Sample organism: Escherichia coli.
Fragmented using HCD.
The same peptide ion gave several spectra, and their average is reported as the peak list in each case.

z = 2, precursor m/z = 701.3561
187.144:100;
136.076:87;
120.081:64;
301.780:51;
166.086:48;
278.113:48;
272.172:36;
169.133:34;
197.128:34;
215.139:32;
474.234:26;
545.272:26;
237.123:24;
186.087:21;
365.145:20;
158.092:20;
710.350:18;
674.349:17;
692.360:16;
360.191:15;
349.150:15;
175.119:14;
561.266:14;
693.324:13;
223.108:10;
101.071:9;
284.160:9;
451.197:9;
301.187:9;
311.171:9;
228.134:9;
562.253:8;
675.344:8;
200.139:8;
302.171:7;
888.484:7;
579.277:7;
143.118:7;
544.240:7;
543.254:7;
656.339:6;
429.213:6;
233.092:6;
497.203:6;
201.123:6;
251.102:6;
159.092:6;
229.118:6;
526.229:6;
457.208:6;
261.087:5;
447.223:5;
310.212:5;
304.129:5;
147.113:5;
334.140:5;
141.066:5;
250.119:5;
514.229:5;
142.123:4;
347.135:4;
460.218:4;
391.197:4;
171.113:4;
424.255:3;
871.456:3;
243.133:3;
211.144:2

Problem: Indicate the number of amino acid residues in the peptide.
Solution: It contains 12 residues.

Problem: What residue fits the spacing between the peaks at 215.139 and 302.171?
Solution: The gap equals 87.032 and corresponds to serine (S), which has a residue mass of 87.032.

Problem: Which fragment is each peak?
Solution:
120.081 → immonium F
136.076 → immonium Y
158.092 → internal NA-CO
166.086 → y1+
186.087 → internal NA
187.144 → a2+
197.128 → b2-H2O+
200.139 → internal NL-CO
201.123 → internal IS
211.144 → internal LP
215.139 → b2+
223.108 → internal SY-CO
228.134 → internal NL
233.092 → internal SY-H2O
237.123 → y2+
250.119 → internal YN-CO
251.102 → internal SY
278.113 → internal YN
284.160 → b3-H2O+
302.171 → b3+
310.212 → internal LPV
334.140 → y3-NH3+
347.135 → internal SYN-H2O
349.150 → internal YNA
360.191 → internal PVY
365.145 → internal SYN
391.197 → internal YNL
424.255 → internal NLPV
447.223 → b4-H2O+
474.234 → internal PVYN
497.203 → y4-NH3+
514.229 → y4+
545.272 → internal PVYNA
561.266 → b5-H2O+
562.253 → b5-NH3+
579.277 → b5+
674.349 → b6-H2O+
675.344 → b6-H2O+ isotope
692.360 → b6+
693.324 → y6-NH3+
710.350 → y6+
871.456 → b8-NH3+
888.484 → b8+

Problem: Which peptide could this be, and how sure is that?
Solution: TISYNLPVYNAF
Conf.: secure

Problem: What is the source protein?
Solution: Curved DNA-binding protein (cbpA, P36659), residues 138 to 149.

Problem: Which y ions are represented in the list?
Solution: y1, y2, y4 and y6.

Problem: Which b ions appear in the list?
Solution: b2, b3, b5, b6 and b8.

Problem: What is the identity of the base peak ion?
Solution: m/z 187.144 is due to a2+, that is, the first 2 residues (TI), charge 1+, minus CO.